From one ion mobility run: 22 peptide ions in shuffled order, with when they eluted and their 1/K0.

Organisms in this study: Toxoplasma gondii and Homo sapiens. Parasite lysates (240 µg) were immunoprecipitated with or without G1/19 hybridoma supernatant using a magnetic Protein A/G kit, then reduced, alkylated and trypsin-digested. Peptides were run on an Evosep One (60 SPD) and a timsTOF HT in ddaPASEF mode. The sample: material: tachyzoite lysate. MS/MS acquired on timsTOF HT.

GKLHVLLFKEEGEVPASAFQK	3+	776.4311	10.4	0.975
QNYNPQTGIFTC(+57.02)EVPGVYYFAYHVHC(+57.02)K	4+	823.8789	15.2	0.979
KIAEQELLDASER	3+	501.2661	7.2	0.788
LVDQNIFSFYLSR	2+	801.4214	17.6	1.084
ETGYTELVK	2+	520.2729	6.4	0.874
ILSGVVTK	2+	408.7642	5.3	0.773
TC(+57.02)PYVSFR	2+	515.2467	7.3	0.885
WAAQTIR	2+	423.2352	4.8	0.793
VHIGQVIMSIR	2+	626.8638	10.5	0.976
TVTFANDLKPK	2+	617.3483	6.5	0.972
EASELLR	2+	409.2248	4.6	0.785
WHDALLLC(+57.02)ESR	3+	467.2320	9.4	0.758
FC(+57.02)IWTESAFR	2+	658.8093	14.3	0.952
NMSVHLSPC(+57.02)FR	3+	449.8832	8.5	0.797
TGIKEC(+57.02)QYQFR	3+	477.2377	5.1	0.812
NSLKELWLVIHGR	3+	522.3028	13.3	0.823
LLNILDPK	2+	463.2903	12.0	0.819
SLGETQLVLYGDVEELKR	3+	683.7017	13.7	0.960
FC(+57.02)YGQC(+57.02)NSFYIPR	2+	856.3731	11.7	1.093
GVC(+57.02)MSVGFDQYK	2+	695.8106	10.1	0.993
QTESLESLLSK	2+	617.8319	11.9	0.943
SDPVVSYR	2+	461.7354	4.4	0.798